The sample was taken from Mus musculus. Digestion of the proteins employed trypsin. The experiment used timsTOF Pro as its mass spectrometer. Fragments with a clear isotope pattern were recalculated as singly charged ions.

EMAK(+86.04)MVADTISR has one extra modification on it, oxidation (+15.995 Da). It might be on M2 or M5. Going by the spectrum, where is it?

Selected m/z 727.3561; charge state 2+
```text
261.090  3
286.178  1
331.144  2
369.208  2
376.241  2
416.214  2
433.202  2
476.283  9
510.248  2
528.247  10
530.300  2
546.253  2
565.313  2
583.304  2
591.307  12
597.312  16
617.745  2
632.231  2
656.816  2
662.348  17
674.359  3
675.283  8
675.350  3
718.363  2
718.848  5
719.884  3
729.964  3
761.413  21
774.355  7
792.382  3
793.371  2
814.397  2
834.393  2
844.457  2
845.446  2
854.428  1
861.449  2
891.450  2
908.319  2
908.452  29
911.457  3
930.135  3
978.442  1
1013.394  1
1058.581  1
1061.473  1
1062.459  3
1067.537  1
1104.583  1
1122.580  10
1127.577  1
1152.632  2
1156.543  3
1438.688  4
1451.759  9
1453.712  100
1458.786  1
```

M5 is the site: EMAK(+86.04)M(+15.99)VADTISR. The site that agrees with y10++ at 597.312, y8+ at 908.452 and y9+ at 1122.580 is M5 and not M2.

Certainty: probable
Labelled peaks:
* 261.090 = b2+
* 286.178 = internal-AK(+86.04)
* 476.283 = y4+
* 528.247 = b4-H2O+
* 546.253 = b4+
* 565.313 = y10-CH4SO++
* 591.307 = y5+
* 597.312 = y10++
* 662.348 = y6+
* 675.283 = b5-H2O+
* 718.848 = precursor-NH3++
* 761.413 = y7+
* 774.355 = b6-H2O+
* 844.457 = y8-CH4SO+
* 908.452 = y8+
* 978.442 = b8+
* 1058.581 = y9-CH4SO+
* 1061.473 = b9-H2O+
* 1062.459 = b9-NH3+
* 1104.583 = y9-H2O+
* 1122.580 = y9+